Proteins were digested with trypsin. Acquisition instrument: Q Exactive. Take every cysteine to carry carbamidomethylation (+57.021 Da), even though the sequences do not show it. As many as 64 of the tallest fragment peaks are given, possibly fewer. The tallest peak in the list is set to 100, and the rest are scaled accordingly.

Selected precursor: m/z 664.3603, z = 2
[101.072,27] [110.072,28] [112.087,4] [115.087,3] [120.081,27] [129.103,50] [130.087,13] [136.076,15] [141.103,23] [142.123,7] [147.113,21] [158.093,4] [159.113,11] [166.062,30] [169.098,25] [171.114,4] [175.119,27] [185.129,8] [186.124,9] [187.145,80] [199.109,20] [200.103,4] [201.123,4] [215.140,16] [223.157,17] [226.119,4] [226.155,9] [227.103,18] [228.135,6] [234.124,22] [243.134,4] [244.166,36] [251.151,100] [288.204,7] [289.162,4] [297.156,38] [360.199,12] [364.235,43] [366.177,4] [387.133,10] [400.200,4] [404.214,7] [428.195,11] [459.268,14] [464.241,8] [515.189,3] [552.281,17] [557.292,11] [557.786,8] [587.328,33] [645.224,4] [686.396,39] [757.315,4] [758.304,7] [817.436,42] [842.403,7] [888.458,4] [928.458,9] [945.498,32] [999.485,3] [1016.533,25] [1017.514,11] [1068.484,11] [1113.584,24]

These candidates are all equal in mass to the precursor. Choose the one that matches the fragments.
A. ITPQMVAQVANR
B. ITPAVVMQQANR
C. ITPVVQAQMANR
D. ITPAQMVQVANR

ITPAQMVQVANR, candidate D. Matches (b and y ions) = 10 for A, 8 for B, 7 for C and 12 for D.

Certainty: 0.99
Matched peaks: 101.072 imm. Q | 112.087 imm. R-NH3 | 158.093 y1-NH3+ | 175.119 y1+ | 187.145 a2+ | 215.140 b2+ | 289.162 y2+ | 297.156 PAQ internal | 360.199 y3+ | 428.195 PAQM internal | 459.268 y4+ | 557.292 y10++ | 587.328 y5+ | 686.396 y6+ | 817.436 y7+ | 945.498 y8+ | 1016.533 y9+ | 1113.584 y10+